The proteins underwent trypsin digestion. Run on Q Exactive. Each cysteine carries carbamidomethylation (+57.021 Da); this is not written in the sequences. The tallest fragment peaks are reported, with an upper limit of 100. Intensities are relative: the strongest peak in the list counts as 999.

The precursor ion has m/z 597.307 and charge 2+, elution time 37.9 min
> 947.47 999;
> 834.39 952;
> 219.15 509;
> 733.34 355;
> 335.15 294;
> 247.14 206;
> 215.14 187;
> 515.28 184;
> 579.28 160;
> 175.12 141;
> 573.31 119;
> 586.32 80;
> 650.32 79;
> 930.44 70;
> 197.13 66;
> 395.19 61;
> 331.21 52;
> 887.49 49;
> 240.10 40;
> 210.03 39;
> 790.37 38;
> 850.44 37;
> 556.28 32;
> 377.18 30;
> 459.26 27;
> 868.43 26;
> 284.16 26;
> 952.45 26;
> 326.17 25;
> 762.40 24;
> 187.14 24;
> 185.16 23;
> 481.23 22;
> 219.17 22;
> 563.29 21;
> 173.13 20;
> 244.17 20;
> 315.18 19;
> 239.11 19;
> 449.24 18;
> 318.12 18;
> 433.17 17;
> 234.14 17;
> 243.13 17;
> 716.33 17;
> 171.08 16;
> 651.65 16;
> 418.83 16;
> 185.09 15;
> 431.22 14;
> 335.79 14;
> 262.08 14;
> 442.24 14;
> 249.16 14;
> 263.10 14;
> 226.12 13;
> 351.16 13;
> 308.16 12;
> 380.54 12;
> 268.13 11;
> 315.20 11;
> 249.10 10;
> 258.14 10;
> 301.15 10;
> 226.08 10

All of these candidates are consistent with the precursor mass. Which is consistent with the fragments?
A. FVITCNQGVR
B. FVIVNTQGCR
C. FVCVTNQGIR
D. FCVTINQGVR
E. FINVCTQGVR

A, that is, FVITCNQGVR. Count of matched b and y ions: 8 for A, 5 for B, 3 for C, 4 for D and 3 for E.

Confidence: 0.99
Peak annotations: {"175.12": "y1", "187.14": "IT-CO internal", "197.13": "IT-H2O internal", "215.14": "IT internal", "219.15": "a2", "247.14": "b2", "262.08": "TC internal", "331.21": "y3", "442.24": "y4-NH3", "459.26": "y4", "556.28": "y5-NH3", "573.31": "y5", "733.34": "y6", "834.39": "y7", "930.44": "y8-NH3", "947.47": "y8"}